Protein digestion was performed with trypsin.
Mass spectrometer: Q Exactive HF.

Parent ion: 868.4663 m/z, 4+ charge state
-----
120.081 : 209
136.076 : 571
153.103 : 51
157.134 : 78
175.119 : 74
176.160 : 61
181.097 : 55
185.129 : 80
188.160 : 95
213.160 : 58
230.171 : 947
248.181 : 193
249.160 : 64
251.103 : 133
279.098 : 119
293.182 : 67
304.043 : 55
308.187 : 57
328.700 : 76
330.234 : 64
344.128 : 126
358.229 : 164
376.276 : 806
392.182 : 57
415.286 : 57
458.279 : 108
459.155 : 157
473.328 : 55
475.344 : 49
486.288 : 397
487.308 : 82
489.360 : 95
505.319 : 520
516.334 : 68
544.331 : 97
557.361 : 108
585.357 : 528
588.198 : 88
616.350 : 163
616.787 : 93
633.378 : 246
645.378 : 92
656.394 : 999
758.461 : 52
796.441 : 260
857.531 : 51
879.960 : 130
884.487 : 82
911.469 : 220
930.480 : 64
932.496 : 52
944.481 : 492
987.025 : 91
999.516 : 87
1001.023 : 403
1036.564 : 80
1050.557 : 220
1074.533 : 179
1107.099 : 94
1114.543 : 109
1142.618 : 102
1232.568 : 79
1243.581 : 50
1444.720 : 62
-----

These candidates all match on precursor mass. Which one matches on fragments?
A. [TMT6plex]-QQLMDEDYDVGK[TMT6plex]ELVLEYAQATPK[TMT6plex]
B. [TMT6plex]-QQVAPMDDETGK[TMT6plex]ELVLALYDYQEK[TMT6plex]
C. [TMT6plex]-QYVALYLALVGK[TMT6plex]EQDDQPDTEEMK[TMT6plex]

Option B: [TMT6plex]-QQVAPMDDETGK[TMT6plex]ELVLALYDYQEK[TMT6plex].

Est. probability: 99%
Peak assignments: 376.28 is y1 +K[TMT6plex]; 505.32 is y2 +E; 633.38 is y3 +Q; 796.44 is y4 +Y; 911.47 is y5 +D; 1074.53 is y6 +Y; 358.23 is b1 +[TMT6plex]-Q; 486.29 is b2 +Q; 585.36 is b3 +V; 656.39 is b4 +A; 884.49 is b6 +PM; 999.52 is b7 +D; 1114.54 is b8 +D; 1243.58 is b9 +E; 879.96 is b12++ +TGK[TMT6plex]; 944.48 is b13++ +E; 1001.02 is b14++ +L; 1050.56 is b15++ +V; 1107.10 is b16++ +L; 1142.62 is b17++ +A; 487.31 is y2-H2O; 616.35 is y3-NH3; 308.19 is y3-H2O++; 330.23 is a1; 557.36 is a3; 157.13 is int(LA-CO); 185.13 is int(LA); 213.16 is int(LV); 251.10 is int(YD-CO); 279.10 is int(YD); 344.13 is int(PMD); 392.18 is int(LYD); 415.29 is int(GK[TMT6plex]); 459.16 is int(PMDD); 516.33 is int(TGK[TMT6plex]); 544.33 is int(GK[TMT6plex]E); 588.20 is int(PMDDE); 645.38 is int(ETGK[TMT6plex]); 136.08 is immonium Y; 230.17 is cleaved tag